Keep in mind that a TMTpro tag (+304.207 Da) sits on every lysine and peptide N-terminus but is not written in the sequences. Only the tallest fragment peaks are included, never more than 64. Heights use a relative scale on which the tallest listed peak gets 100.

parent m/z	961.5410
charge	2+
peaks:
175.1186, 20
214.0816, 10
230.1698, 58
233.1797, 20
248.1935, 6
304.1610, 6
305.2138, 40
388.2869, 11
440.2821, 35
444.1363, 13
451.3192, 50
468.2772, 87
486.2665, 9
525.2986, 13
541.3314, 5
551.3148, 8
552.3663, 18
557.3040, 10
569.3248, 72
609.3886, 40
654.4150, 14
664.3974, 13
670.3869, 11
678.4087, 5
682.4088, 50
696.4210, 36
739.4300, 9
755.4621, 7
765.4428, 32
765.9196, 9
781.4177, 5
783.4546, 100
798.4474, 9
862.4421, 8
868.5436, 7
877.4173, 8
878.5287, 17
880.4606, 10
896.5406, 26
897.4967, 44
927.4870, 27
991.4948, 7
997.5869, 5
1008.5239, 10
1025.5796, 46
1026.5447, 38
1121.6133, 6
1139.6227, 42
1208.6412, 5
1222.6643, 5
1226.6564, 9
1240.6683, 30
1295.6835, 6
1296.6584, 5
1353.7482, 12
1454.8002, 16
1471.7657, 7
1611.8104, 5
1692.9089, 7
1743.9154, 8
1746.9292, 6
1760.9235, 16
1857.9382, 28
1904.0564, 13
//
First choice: YTLTLENSSGTK
Certainty: very high, 99%
Other contenders: n/a
Elemental formula: C72[13C]14H142N16[15N]4O28
Matched intensity: 73%
Bond coverage: 11 of 11
Precursor neutral mass: 1921.067 Da
Peak annotations: cleaved tag = 305.2138 | a1 = 440.2821 | y1 = 451.3192 | b1 = 468.2772 | a2 = 541.3314 | b2-H2O = 551.3148 | y2 = 552.3663 | b2 = 569.3248 | y3 = 609.3886 | a3 = 654.4150 | b3-H2O = 664.3974 | y4-H2O = 678.4087 | b3 = 682.4088 | y4 = 696.4210 | a4 = 755.4621 | b4-H2O = 765.4428 | b4 = 783.4546 | a5 = 868.5436 | b5-H2O = 878.5287 | y6-NH3 = 880.4606 | b5 = 896.5406 | y6 = 897.4967 | a6 = 997.5869 | y7-H2O = 1008.5239 | b6 = 1025.5796 | y7 = 1026.5447 | b7-H2O = 1121.6133 | b7 = 1139.6227 | b8-H2O = 1208.6412 | y9-H2O = 1222.6643 | b8 = 1226.6564 | y9 = 1240.6683 | b9-H2O = 1295.6835 | b9-NH3 = 1296.6584 | y10 = 1353.7482 | y11 = 1454.8002 | b11 = 1471.7657

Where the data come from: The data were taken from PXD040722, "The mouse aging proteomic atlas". Taxon: Mus musculus. The digestion used trypsin. Mass spectrometer: Orbitrap Fusion Lumos.